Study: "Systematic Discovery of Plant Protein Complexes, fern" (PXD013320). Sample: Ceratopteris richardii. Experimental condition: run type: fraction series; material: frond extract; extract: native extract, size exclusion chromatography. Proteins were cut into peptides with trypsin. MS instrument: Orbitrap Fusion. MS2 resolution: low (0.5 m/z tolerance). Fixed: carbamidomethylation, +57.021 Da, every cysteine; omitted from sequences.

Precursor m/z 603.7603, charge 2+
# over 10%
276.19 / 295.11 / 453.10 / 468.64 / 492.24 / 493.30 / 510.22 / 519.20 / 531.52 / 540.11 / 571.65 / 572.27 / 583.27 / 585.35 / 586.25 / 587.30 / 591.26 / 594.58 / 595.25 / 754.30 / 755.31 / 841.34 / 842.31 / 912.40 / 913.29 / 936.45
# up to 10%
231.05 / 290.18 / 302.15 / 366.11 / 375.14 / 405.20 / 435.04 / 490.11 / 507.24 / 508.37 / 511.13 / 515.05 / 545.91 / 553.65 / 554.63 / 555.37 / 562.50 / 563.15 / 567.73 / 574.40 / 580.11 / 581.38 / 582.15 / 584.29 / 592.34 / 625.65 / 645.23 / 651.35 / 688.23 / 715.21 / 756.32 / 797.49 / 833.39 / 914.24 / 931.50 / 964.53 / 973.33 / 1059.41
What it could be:
- M(+15.99)M(+15.99)ASYVSETR - 99%
Elemental formula: C48H79N13O19S2 | Monoisotopic mass: 1205.5057 Da | Precursor error: +0.3 ppm | Matched intensity: 40% | Bond coverage: 8 of 9 | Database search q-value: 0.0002 | From protein: Bet v I/Major latex protein domain-containing protein (KP509_29G076800, A0A8T2RA94) | Protein positions: 144-153 | Species: Ceratopteris richardii | Precursor neutral mass: 1205.506 Da
Peak annotations: 276.19 = y2, 295.11 = b2, 366.11 = b3, 405.20 = y3, 435.04 = b4-H2O, 453.10 = b4, 492.24 = y4, 493.30 = y4 13C, 591.26 = y5, 592.34 = y5 13C, 594.58 = precursor-H2O(2+), 715.21 = b6, 754.30 = y6, 755.31 = y6 13C, 841.34 = y7, 842.31 = y7 13C, 912.40 = y8, 1059.41 = y9